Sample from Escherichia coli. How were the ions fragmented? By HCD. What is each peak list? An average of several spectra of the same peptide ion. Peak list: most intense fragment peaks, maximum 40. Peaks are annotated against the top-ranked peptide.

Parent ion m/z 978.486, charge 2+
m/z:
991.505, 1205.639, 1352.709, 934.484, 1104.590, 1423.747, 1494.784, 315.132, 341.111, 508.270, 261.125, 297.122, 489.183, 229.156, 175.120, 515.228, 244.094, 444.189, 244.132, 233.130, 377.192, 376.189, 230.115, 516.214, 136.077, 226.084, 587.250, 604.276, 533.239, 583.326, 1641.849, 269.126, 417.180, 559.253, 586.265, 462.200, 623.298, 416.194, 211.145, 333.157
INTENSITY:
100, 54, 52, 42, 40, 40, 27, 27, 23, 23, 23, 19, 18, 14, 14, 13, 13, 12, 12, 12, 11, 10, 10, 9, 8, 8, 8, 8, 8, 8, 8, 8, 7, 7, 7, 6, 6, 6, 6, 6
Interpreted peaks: y1 +R at 175.120; y3 +FW at 508.270; y4 +D at 623.298; y7 +PLT at 934.484; y8 +G at 991.505; y9 +L at 1104.590; y10 +T at 1205.639; y11 +F at 1352.709; y12 +A at 1423.747; y13 +A at 1494.784; y14 +F at 1641.849; b2 +EN at 244.094; b3 +A at 315.132; b4 +F at 462.200; b5 +A at 533.239; b6 +A at 604.276; b2-H2O at 226.084; b3-H2O at 297.122; b4-H2O at 444.189; b5-H2O at 515.228; b5-NH3 at 516.214; b6-H2O at 586.265; b6-NH3 at 587.250; int. PL at 211.145; int. NAF at 333.157
Match: ENAFAAFTLGPLTDFWR
Conf.: almost certain, 99%
Formula: C93H130N22O25; Explained intensity: 76%; Order taken from the database: E1-N2, P11-T13, F15-W16